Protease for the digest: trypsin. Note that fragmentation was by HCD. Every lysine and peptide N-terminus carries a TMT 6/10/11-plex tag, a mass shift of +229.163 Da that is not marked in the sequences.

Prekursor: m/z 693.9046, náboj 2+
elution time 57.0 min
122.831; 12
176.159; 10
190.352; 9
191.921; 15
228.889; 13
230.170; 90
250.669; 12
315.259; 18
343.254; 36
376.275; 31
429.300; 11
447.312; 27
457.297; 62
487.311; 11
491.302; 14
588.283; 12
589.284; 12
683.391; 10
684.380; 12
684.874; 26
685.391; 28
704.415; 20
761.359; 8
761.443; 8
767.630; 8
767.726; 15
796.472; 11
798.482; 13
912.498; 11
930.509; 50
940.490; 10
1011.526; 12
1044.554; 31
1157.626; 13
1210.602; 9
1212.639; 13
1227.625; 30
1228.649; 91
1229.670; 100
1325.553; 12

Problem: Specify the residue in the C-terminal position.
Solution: Lysine, symbol K.

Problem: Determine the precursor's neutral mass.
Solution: Evaluating 2 × (m/z − 1.00728) gives 1385.795 Da.

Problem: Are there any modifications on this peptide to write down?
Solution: No modification to report.

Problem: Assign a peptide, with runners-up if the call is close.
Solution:
1. LNPEQEAK (almost certain, 99%)

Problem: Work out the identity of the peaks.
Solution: {"whole tag": 230.170, "a1": 315.259, "b1": 343.254, "y1": 376.275, "a2": 429.300, "y2": 447.312, "b2": 457.297, "b4": 683.391, "precursor-NH3^2": 685.391, "y4": 704.415, "y6-H2O": 912.498, "y6": 930.509, "b6": 940.490, "b7": 1011.526, "y7": 1044.554}

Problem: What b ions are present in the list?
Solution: b1, b2, b4, b6 and b7.

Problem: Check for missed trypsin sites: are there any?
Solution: Zero.